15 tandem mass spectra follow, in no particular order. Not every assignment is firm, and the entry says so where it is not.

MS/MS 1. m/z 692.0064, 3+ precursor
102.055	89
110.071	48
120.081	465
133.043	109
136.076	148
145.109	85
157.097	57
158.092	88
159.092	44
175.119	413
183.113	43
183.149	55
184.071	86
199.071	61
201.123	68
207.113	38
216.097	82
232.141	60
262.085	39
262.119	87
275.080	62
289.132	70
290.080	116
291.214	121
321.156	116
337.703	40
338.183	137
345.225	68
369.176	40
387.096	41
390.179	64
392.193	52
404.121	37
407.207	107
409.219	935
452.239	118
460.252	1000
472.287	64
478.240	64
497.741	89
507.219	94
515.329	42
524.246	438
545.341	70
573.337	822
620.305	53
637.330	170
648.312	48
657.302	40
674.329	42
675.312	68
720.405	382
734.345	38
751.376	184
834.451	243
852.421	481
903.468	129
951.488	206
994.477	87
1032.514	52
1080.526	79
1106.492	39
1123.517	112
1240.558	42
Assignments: b3 at 460.252, y3 at 409.219, b4 at 573.337, y7 at 852.421, imm. F at 120.081, y4 at 524.246, y1 at 175.119, b5 at 720.405, b6 at 834.451, y8 at 951.488, y6 at 751.376, y5 at 637.330, imm. Y at 136.076, y2 at 338.183, y2-NH3 at 321.156, internal C[Carbamidomethyl]E at 290.080, b8 at 1123.517, imm. C(cam) at 133.043, y4-NH3 at 507.219, imm. E at 102.055, y1-NH3 at 158.092, internal FN at 262.119, b7 at 994.477, intact tag at 145.109, internal TN at 216.097, y9 at 1080.526, a4 at 545.341, internal VT at 201.123, b2 at 345.225, internal NC[Carbamidomethyl] at 275.080, b1 at 232.141, y5-NH3 at 620.305, y3-NH3 at 392.193, internal VT-H2O at 183.113, y10 at 1240.558, internal C[Carbamidomethyl]E-CO at 262.085, b8-NH3 at 1106.492, y6-NH3 at 734.345, internal NC[Carbamidomethyl]E at 404.121
Proposed peptide: [iTRAQ4plex]-SLDLFNC[Carbamidomethyl]EVTNLN[Deamidated]AYR, very high, 99%
Theoretical neutral mass: 2072.9959 Da
Precursor error: +0.7 ppm
Order taken from the database: none

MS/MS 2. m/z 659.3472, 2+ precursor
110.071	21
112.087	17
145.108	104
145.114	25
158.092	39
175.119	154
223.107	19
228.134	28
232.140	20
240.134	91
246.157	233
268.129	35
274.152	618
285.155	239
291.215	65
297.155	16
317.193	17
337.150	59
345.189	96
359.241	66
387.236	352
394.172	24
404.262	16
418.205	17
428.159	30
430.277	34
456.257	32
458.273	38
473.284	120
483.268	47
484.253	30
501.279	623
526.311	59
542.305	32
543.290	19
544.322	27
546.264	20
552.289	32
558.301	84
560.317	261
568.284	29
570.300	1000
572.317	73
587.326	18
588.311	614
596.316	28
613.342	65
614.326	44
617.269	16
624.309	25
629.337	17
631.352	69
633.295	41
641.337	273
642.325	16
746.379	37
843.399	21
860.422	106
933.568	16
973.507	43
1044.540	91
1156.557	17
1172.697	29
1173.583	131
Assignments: b1 at 274.152, a1 at 246.157, y1 at 175.119, y7 at 860.422, intact tag at 145.108, b2 at 345.189, y9 at 1044.540, b4 at 572.317, y8 at 973.507, y5 at 633.295, y1-NH3 at 158.092, b3 at 458.273, y6 at 746.379, a3 at 430.277, a4 at 544.322, y7-NH3 at 843.399, y3 at 418.205, imm. R-NH3 at 112.087, a2 at 317.193
Proposed peptide: [iTRAQ4plex]-EAINITNNER, very high, 99%
Theoretical neutral mass: 1316.6806 Da
Precursor error: -0.6 ppm
Order taken from the database: T6-N7, N8-E9

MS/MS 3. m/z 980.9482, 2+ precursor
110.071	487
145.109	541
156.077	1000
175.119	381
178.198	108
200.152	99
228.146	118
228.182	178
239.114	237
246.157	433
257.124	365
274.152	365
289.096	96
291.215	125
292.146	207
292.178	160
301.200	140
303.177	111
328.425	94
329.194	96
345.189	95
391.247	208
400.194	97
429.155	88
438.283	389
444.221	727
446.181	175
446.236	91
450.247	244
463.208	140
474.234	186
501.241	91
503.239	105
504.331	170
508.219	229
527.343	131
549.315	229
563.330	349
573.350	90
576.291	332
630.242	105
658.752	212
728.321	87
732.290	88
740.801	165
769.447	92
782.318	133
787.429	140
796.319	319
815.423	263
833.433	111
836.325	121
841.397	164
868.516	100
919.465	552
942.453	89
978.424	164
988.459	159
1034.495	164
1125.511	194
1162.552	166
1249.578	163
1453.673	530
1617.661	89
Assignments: b3-CH4SO at 444.221, y7 at 919.465, intact tag at 145.109, y13 at 1453.673, y1 at 175.119, y4 at 576.291, b3 at 508.219, b1 at 292.146, y3-NH3 at 446.181, y10 at 1162.552, b9-CH4SO at 978.424, y8 at 1034.495, y11 at 1249.578, y3 at 463.208, b6-NH3 at 782.318, y2 at 303.177, b2-CH4SO at 329.194, b4-CH4SO at 501.241
Proposed peptide: [iTRAQ4plex]-M[Oxidation]TN[Deamidated]GFSGADLTEIC[Carbamidomethyl]QR, high, 90%
Theoretical neutral mass: 1959.8788 Da
Precursor error: +1.5 ppm
Order taken from the database: T2-N3, G4-F5, G7-A8, L10-E12

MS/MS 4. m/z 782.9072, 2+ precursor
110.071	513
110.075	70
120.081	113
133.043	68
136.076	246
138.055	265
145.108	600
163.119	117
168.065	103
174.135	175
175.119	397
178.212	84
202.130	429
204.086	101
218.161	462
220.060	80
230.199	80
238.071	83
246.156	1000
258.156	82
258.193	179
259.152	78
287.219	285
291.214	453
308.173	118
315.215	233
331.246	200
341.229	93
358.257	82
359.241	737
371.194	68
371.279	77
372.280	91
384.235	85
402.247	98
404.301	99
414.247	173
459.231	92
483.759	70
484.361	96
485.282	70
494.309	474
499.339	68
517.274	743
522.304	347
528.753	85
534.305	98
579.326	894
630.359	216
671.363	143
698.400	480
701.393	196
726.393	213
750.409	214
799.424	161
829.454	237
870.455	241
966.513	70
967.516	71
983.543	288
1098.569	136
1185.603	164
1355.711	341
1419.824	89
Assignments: b4 at 517.274, intact tag at 145.108, imm. H at 110.071, b1 at 202.130, y1 at 175.119, y8-CH4SO at 983.543, a2 at 287.219, imm. Y at 136.076, y7-CH4SO at 870.455, b7 at 829.454, b2 at 315.215, b5 at 630.359, p-CH4SO++ at 750.409, b6 at 701.393, a1 at 174.135, y10-CH4SO at 1185.603, y6-CH4SO at 799.424, y5-CH4SO at 671.363, y9-CH4SO at 1098.569, y4-CH4SO at 534.305, b3 at 402.247, b3-H2O at 384.235, y2-CH4SO at 258.156, b8 13C at 967.516, b8++ at 483.759, b8 at 966.513
Proposed peptide: [iTRAQ4plex]-GISDLAQHYLM[Oxidation]R isolated at M+1, very high, 99%
Theoretical neutral mass: 1562.7997 Da
Order taken from the database: Y9-M11

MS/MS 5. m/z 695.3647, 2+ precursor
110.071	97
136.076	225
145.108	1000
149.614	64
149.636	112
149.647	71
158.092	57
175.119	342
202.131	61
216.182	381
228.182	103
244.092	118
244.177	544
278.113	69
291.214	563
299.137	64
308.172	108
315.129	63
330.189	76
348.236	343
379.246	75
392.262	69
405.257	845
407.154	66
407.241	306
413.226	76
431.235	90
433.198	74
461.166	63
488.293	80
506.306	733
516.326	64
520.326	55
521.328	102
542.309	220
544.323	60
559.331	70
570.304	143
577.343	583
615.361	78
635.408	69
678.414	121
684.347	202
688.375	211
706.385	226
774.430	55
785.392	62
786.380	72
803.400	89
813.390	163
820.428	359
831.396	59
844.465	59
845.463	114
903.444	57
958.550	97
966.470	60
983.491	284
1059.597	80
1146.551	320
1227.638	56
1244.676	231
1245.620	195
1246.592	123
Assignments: intact tag at 145.108, y3 at 405.257, y4 at 506.306, y5 at 577.343, y1 at 291.214, b1 at 244.177, a1 at 216.182, y7 at 820.428, y2 at 348.236, y9 at 1146.551, b2 at 407.241, y8 at 983.491, y6 at 706.385, imm. Y at 136.076, a3 at 542.309, y6-H2O at 688.375, b4 at 684.347, b5 at 813.390, b3 at 570.304, internal NE at 244.092, y7-NH3 at 803.400, y4-H2O at 488.293, a2 at 379.246, y5-H2O at 559.331, internal YN at 278.113, internal YNE at 407.154, internal NEA at 315.129, a5 at 785.392, y8-NH3 at 966.470
Proposed peptide: [iTRAQ4plex]-VYYNEATGGK[iTRAQ4plex], very high, 99%
Theoretical neutral mass: 1388.7180 Da
Precursor error: -2.2 ppm
Order taken from the database: none

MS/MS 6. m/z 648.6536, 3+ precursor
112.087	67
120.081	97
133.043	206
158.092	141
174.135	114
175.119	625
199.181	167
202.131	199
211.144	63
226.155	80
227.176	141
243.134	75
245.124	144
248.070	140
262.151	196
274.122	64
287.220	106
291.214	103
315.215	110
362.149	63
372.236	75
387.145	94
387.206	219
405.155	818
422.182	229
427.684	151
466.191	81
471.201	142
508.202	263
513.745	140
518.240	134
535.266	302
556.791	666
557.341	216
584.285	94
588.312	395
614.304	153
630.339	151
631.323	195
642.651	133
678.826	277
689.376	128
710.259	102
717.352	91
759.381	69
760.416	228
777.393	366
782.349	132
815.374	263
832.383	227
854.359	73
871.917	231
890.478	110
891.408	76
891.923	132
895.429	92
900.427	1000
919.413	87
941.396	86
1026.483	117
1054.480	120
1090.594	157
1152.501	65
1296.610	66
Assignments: y3-NH3 at 405.155, y1 at 175.119, b5 at 588.312, y6 at 777.393, y4 at 535.266, y11++ at 678.826, y14++ at 815.374, y15++ at 871.917, y3 at 422.182, internal IIC[Carbamidomethyl] at 387.206, imm. C(cam) at 133.043, b1 at 202.131, y2 at 262.151, y5-NH3 at 631.323, internal LI-CO at 199.181, y9 at 1090.594, y10++ at 614.304, y5-H2O at 630.339, y2-NH3 at 245.124, internal LI at 227.176, y1-NH3 at 158.092, internal C[Carbamidomethyl]S at 248.070, y4-NH3 at 518.240, p-H2O+++ at 642.651, b9 at 1054.480, a9 at 1026.483, a1 at 174.135, y7 at 890.478, b2 at 315.215, a2 at 287.220, b6 at 717.352, b8 at 941.396, b3 at 372.236, internal IE at 243.134, b7 at 854.359, y6-H2O at 759.381, imm. R-NH3 at 112.087, b11 at 1296.610, internal IC[Carbamidomethyl] at 274.122
Proposed peptide: [iTRAQ4plex]-GLGTDEDSLIEIIC[Carbamidomethyl]SR + a sodium ion in place of a proton (+21.982 Da) (site open), high, 90%

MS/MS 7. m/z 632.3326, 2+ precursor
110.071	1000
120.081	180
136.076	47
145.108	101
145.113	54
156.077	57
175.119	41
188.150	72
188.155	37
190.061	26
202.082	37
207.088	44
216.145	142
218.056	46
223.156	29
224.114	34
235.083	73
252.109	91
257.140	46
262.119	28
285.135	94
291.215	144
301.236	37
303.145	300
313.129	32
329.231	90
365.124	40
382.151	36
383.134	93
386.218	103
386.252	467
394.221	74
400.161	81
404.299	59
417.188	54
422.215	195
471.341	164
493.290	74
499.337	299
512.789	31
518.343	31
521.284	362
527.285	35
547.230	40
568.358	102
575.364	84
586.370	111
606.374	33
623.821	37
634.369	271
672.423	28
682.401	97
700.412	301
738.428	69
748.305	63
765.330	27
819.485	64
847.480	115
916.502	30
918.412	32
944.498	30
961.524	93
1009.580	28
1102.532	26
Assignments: imm. H at 110.071, b3 at 386.252, b6 at 700.412, y2 at 303.145, b4 at 499.337, imm. F at 120.081, a4 at 471.341, b1 at 216.145, b7 at 847.480, b5 at 586.370, b5-H2O at 568.358, intact tag at 145.108, b6-H2O at 682.401, y2-H2O at 285.135, b8 at 961.524, internal NH at 252.109, b2 at 329.231, y3-NH3 at 400.161, a1 at 188.150, a7 at 819.485, y6-NH3 at 748.305, y3 at 417.188, y4-NH3 at 547.230, internal SN at 202.082, a2 at 301.236, p-NH3++ at 623.821, internal NH-CO at 224.114, y8-NH3 at 918.412, b8-NH3 at 944.498, internal NF at 262.119, y6 at 765.330
Proposed peptide: [iTRAQ4plex]-ALGISNFNHF, very high, 99%
Theoretical neutral mass: 1262.6530 Da
Precursor error: -1.8 ppm
Order taken from the database: H9-F10

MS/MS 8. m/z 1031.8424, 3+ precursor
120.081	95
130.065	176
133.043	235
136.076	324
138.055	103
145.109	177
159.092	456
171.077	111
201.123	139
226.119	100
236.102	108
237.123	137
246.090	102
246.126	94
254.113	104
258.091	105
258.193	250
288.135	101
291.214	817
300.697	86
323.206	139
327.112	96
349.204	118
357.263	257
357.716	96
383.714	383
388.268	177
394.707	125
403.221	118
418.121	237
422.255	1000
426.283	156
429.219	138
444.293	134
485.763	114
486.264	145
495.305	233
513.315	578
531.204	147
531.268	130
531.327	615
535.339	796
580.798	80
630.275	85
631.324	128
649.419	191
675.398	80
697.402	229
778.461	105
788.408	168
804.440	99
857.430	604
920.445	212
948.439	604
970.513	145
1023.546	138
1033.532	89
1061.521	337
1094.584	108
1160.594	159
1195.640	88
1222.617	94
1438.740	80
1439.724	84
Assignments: y2 at 422.255, y1 at 291.214, y3 at 535.339, b4 at 531.327, b7 at 948.439, b4-H2O at 513.315, imm. W at 159.092, b8 at 1061.521, imm. Y at 136.076, b2 at 357.263, b1 at 258.193, internal PC[Carbamidomethyl]C[Carbamidomethyl] at 418.121, imm. C(cam) at 133.043, a7 at 920.445, intact tag at 145.109, b6 at 788.408, b9 at 1160.594, b3-H2O at 426.283, internal PC[Carbamidomethyl]C[Carbamidomethyl]I at 531.204, internal VT at 201.123, b3 at 444.293, internal PC[Carbamidomethyl] at 258.091, internal WT at 288.135, a8 at 1033.532, internal PC[Carbamidomethyl]C[Carbamidomethyl]IV at 630.275
Proposed peptide: [iTRAQ4plex]-LVSSPC[Carbamidomethyl]C[Carbamidomethyl]IVTSTYGWTAN[Deamidated]MERIMK[iTRAQ4plex], low, 50%; else [iTRAQ4plex]-LVSSPC[Carbamidomethyl]C[Carbamidomethyl]IVTSTYGWTANMERIMK[iTRAQ4plex] isolated at M+1, very low, 35%
Deamidation and a 13C precursor both add about 1 Da.

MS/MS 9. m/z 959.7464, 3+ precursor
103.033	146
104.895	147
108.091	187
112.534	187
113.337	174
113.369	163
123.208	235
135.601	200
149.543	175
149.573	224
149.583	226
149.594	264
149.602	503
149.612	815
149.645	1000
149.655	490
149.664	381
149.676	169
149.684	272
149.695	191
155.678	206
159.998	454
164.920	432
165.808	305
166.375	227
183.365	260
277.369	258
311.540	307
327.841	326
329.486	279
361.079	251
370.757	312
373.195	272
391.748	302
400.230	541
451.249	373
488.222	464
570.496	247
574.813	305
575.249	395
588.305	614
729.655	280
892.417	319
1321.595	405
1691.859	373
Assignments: y4 at 400.230, b5 at 488.222, y15 at 1321.595, b6 at 575.249, y10 at 892.417, b4 at 373.195
Proposed peptide: [iTRAQ4plex]-GGGGN[Deamidated]SSSSGSGSGSGSGSPSTGSSGSSSSPGAR, low, 55%

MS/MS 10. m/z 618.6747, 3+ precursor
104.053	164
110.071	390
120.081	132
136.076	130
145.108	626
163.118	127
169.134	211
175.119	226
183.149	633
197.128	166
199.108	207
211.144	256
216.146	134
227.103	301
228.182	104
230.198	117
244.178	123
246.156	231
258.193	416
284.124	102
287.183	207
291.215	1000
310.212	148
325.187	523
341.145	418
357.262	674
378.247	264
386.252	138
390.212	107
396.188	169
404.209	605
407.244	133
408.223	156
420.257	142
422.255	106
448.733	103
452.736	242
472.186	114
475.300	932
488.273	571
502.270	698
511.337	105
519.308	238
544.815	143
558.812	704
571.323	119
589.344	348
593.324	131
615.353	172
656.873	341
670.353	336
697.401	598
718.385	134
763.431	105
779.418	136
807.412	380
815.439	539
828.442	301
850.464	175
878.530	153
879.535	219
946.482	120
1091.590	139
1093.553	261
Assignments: y1 at 291.215, y3 at 475.300, b2 at 357.262, intact tag at 145.108, b6 at 697.401, y6 at 815.439, internal PEN at 341.145, b1 at 258.193, y4 at 589.344, b7 at 828.442, y2 at 378.247, imm. M at 104.053, y6++ at 408.223, y5 at 718.385, a1 at 230.198, internal PGEGM at 472.186, b4 at 511.337, internal PGE at 284.124
Proposed peptide: [iTRAQ4plex]-IVPGEGMPLPENPSK[iTRAQ4plex] isolated at M+1, very high, 99%
Theoretical neutral mass: 1852.0008 Da
Order taken from the database: P3-G4, E5-G6, P8-L9

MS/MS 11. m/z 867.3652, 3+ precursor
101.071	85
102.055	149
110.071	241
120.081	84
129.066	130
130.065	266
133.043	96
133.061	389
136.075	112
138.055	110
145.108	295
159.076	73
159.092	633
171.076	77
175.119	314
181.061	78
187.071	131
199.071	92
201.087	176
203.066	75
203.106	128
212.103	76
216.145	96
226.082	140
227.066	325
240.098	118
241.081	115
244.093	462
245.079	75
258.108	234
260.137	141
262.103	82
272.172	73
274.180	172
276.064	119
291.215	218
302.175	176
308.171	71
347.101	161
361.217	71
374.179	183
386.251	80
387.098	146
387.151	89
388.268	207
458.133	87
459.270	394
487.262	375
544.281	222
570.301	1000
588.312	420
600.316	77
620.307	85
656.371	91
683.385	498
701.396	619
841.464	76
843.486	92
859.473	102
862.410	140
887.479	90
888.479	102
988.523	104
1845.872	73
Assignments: b4-H2O at 570.301, imm. W at 159.092, b5 at 701.396, b5-H2O at 683.385, y2-H2O at 244.093, b4 at 588.312, a3 at 459.270, y1 at 133.061, b3 at 487.262, intact tag at 145.108, internal AGE at 258.108, b2 at 374.179, internal AE at 201.087, internal C[Carbamidomethyl]DA at 347.101, imm. E at 102.055, b1 at 260.137, internal GE at 187.071, internal AG at 129.066, internal C[Carbamidomethyl]D at 276.064, internal AGE-H2O at 240.098, b7 at 988.523, b6 13C at 888.479, imm. C(cam) at 133.043, b6 at 887.479, internal AGEE at 387.151, internal AG-CO at 101.071, y2 at 262.103, y2-NH3 at 245.079, internal SD at 203.066, internal SA at 159.076
Proposed peptide: [iTRAQ4plex]-DNLTLWTSDSAGEEC[Carbamidomethyl]DAAEGAEN isolated at M+1, high, 90%
Theoretical neutral mass: 2598.0786 Da
Order taken from the database: S8-A21

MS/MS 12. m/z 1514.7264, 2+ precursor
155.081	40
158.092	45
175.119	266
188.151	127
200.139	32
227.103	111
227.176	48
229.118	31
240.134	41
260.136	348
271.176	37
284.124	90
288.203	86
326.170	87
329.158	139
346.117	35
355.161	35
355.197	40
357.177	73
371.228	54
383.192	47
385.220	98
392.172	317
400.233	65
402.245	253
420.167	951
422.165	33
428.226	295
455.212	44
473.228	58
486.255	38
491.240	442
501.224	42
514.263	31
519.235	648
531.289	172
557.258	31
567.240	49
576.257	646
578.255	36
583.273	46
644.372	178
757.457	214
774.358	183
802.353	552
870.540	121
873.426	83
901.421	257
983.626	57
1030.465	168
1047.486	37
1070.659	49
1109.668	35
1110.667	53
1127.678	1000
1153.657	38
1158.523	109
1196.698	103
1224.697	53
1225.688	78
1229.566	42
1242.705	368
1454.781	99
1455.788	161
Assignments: y10 at 1127.678, b2 at 420.167, b3 at 519.235, b4 at 576.257, b6 at 802.353, a3 at 491.240, y11 at 1242.705, b1 at 260.136, a2 at 392.172, y1 at 175.119, b7 at 901.421, y3 at 402.245, y6 at 757.457, a6 at 774.358, y5 at 644.372, y4 at 531.289, b8 at 1030.465, y13 13C at 1455.788, y7 at 870.540, internal PE at 227.103, b9 at 1158.523, y13 at 1454.781, y3-NH3 at 385.220, internal GPE at 284.124, internal PEV at 326.170, y2 at 288.203, a7 at 873.426, y11-NH3 at 1225.688, internal VEQ at 357.177, y8 at 983.626, internal GSII at 371.228, y11-H2O at 1224.697, y9 at 1070.659, internal II at 227.176, internal VGPE at 383.192, internal PEVEQ at 583.273, y1-NH3 at 158.092, internal PEVE at 455.212, b3-H2O at 501.224, b10 at 1229.566, internal GP at 155.081, y2-NH3 at 271.176, y10-H2O at 1109.668, internal C[Carbamidomethyl]AN at 346.117, internal EV at 229.118, y4-NH3 at 514.263
Proposed peptide: [iTRAQ4plex]-DC[Carbamidomethyl]VGPEVEQAC[Carbamidomethyl]ANPDN[Deamidated]GSIILLENLR, very high, 99%
Theoretical neutral mass: 3027.4399 Da
Precursor error: -0.6 ppm
Order taken from the database: P5-E6, C11-N13, P14-D15

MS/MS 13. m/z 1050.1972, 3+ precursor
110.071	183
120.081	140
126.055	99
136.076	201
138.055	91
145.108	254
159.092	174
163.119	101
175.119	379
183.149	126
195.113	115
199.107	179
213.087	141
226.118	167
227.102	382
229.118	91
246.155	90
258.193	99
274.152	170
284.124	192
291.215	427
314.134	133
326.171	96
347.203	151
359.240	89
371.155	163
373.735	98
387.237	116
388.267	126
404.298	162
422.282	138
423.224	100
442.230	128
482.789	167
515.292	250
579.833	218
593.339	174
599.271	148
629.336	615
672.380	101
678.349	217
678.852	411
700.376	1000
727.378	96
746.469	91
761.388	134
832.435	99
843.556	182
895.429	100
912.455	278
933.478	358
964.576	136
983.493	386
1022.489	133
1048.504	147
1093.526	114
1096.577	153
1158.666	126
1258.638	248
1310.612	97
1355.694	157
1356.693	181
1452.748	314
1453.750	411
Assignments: b5 at 700.376, b4 at 629.336, y13 13C at 1453.750, y12++ 13C at 678.852, b8 at 983.493, internal PE at 227.102, y1 at 175.119, y8 at 933.478, y13 at 1452.748, b7 at 912.455, intact tag at 145.108, b3 at 515.292, y11 at 1258.638, y12++ at 678.349, internal APD at 284.124, y12 13C at 1356.693, internal PE-CO at 199.107, imm. W at 159.092, b1 at 274.152, internal PESG at 371.155, y12 at 1355.694, b9 at 1096.577, y3 at 347.203, internal PESGVE at 599.271, y9 at 1048.504, internal PD at 213.087, y6 at 761.388, internal PES at 314.134, b2 at 387.237, internal PP at 195.113, a5 at 672.380, b7-NH3 at 895.429, internal VEPP at 423.224, y7 at 832.435, internal VEP at 326.171, internal VE at 229.118, a1 at 246.155, a2 at 359.240
Proposed peptide: [iTRAQ4plex]-ELQNAPDAIPESGVEPPPLDTAWVEATR isolated at M+2, very high, 99%
Theoretical neutral mass: 3145.5690 Da
Order taken from the database: P6-D7, P10-E15, P18-L19, W23-E25, A26-T27

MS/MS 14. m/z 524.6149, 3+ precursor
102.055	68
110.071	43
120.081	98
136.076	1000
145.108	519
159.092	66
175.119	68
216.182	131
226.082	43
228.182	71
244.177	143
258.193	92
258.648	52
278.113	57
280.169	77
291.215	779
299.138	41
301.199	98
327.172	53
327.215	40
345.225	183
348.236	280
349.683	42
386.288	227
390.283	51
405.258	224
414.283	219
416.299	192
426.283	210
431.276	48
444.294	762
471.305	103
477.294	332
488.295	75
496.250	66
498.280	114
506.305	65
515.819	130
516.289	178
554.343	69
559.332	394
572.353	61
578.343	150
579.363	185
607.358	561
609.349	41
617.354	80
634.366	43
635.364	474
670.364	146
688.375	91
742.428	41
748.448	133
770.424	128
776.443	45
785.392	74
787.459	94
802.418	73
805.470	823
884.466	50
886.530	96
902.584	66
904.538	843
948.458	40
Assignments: imm. Y at 136.076, y1 at 291.215, b3 at 444.294, b4 at 607.358, intact tag at 145.108, y5 at 559.332, y2 at 348.236, y3 at 405.258, b3-H2O at 426.283, a3 at 416.299, a4 at 579.363, b2 at 345.225, y6-H2O at 670.364, b5 at 770.424, b1 at 258.193, y6 at 688.375, y5++ at 280.169, y4 at 488.295, y7-NH3 at 785.392, y7 at 802.418, imm. E at 102.055, internal YN at 278.113, b6 at 884.466, a5 at 742.428, y8-NH3 at 948.458, b2-H2O at 327.215
Proposed peptide: [iTRAQ4plex]-ISVYYNEAT[Dehydrated]GGK[iTRAQ4plex], moderate, 75%

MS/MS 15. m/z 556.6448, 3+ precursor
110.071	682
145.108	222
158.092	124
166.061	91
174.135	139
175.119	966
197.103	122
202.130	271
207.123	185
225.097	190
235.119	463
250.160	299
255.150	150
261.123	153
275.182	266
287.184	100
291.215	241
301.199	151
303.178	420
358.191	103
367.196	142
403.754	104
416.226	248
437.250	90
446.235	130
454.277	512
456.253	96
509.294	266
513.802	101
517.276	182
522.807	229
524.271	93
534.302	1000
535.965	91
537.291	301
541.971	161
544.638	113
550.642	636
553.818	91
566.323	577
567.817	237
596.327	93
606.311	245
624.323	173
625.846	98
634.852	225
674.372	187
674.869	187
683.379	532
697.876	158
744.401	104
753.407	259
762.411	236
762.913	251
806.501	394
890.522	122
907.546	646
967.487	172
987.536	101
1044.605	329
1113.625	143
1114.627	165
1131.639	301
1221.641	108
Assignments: y4 at 534.302, y1 at 175.119, imm. H at 110.071, y6 at 907.546, p-H2O+++ at 550.642, y8++ at 566.323, y10++ at 683.379, y6++ at 454.277, internal PH at 235.119, b2 at 303.178, y5 at 806.501, y7 at 1044.605, y8 at 1131.639, b4 at 537.291, b1 at 202.130, a2 at 275.182, a4 at 509.294, b5-H2O at 606.311, b8++ at 567.817, y7++ at 522.807, y9++ at 634.852, intact tag at 145.108, internal HS at 225.097, y10-NH3++ at 674.869, y10-H2O++ at 674.372, internal PH-CO at 207.123, y4-NH3 at 517.276, b5 at 624.323, y8-H2O 13C at 1114.627, b10++ at 697.876, internal PY at 261.123, y8-H2O at 1113.625, a1 at 174.135, y1-NH3 at 158.092, internal HS-CO at 197.103, y6-NH3 at 890.522, y5++ at 403.754, y7-H2O++ at 513.802, y9-H2O++ at 625.846, a5 at 596.327, y3 at 437.250
Proposed peptide: [iTRAQ4plex]-GTPHSHTK[iTRAQ4plex]PYVR, very high, 99%
Theoretical neutral mass: 1666.9147 Da
Precursor error: -1.3 ppm
Order taken from the database: none

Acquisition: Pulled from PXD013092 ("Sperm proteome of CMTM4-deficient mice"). organism=Mus musculus. Digestion: trypsin. MS instrument: Q Exactive.